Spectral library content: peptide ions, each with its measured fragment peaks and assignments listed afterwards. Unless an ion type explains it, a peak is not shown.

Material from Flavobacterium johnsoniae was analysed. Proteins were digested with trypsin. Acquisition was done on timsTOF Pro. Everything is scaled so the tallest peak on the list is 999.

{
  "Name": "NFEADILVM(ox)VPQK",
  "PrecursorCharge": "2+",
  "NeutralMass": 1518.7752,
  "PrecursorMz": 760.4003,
  "MZ": [245.088,262.122,316.110,372.221,374.131,391.166,462.195,471.292,559.218,577.222,618.324,717.383,766.477,830.477,902.458,1058.587,1258.672],
  "int": [163,135,93,583,161,479,105,173,121,899,418,205,119,579,91,999,252],
  "annotation": ["b2-NH3","b2","EAD internal","y3","b3-NH3","b3","b4","y4","b5-H2O","b5","y5","y6","y7-CH4SO","y7","b8","y9","y11"]
}
Assignment confidence: 0.99